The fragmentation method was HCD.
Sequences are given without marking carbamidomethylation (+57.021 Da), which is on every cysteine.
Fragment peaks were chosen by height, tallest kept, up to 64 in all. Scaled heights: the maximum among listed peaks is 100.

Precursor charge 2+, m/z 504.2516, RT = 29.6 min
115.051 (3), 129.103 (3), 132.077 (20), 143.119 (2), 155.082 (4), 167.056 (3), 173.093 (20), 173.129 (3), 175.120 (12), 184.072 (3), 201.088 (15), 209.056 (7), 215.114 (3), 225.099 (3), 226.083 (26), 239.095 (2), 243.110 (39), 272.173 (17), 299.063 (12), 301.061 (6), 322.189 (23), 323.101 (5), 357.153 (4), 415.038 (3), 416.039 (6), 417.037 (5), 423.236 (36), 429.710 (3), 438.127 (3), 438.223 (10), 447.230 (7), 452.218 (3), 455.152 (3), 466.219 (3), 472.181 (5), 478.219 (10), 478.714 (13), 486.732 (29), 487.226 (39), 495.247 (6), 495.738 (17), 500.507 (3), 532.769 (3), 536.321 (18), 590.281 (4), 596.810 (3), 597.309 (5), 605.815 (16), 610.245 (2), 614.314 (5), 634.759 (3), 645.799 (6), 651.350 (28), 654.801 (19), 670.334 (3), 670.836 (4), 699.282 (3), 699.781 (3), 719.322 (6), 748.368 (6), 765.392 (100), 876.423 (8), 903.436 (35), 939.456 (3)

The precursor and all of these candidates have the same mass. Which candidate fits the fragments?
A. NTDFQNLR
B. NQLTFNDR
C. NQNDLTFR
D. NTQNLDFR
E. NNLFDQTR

Option: C; peptide: NQNDLTFR. b and y ions that find a matching peak: 2 for A, 4 for B, 10 for C, 3 for D and 2 for E.

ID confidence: 99%
Peaks accounted for: 175.120 [y1]; 215.114 [a2]; 225.099 [b2-H2O]; 226.083 [b2-NH3]; 243.110 [b2]; 322.189 [y2]; 357.153 [b3]; 423.236 [y3]; 438.223 [y7-H2O^2+]; 447.230 [y7^2+]; 455.152 [b4-NH3]; 472.181 [b4]; 495.247 [prec-H2O^2+]; 495.738 [prec-NH3^2+]; 536.321 [y4]; 651.350 [y5]; 748.368 [y6-NH3]; 765.392 [y6]; 876.423 [y7-NH3]